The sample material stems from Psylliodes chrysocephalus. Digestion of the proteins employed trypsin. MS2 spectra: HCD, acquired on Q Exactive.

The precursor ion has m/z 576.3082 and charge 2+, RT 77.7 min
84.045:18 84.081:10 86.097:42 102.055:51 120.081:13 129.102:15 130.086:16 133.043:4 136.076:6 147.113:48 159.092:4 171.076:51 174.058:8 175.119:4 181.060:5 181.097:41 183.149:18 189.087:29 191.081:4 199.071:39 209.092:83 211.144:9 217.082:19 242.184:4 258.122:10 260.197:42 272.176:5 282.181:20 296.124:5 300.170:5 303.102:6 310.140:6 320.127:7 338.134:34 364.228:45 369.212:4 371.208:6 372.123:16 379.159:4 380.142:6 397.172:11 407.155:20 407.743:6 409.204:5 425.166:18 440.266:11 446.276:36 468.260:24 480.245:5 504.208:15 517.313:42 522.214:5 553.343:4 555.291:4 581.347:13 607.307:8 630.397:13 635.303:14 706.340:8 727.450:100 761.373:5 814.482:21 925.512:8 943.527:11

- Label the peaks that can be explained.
  84.05	a1
84.08	imm(K-NH3)
86.10	imm(L/I)
102.06	imm(E)
129.10	y1-H2O
130.09	y1-NH3
147.11	y1
159.09	imm(W)
181.10	a2
183.15	internal PL-CO
189.09	internal ES-CO
191.08	b2-H2O
199.07	internal ES-H2O
209.09	b2
211.14	internal PL
217.08	internal ES
242.18	y2-H2O
258.12	internal AW
260.20	y2
272.18	internal WI-CO
282.18	internal PLA
300.17	internal WI
310.14	a3
320.13	b3-H2O
338.13	b3
364.23	y6^2
369.21	internal SPLA
371.21	internal LAW
397.17	a4
407.16	b4-H2O
407.74	y7^2
425.17	b4
446.28	y3
468.26	internal PLAW
504.21	b5-H2O
517.31	y4
522.21	b5
581.35	internal PLAWI
607.31	a6
630.40	y5
635.30	b6
706.34	b7
727.45	y6
814.48	y7
925.51	y8-H2O
943.53	y8

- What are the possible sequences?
  #1 [-17.0265]-QPESPLAWIK: 0.99

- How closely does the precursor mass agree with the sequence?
  By calculation the m/z is 576.3084, which means an error of -0.4 ppm.

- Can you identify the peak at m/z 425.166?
  m/z 425.166 is assigned as b4, that is, the first 4 residues (QPES), charge 1+.

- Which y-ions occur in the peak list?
  y1, y2, y3, y4, y5, y6, y7 and y8.

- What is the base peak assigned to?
  The peak at m/z 727.450 is assigned to y6, which represents the last 6 residues (PLAWIK), charge 1+.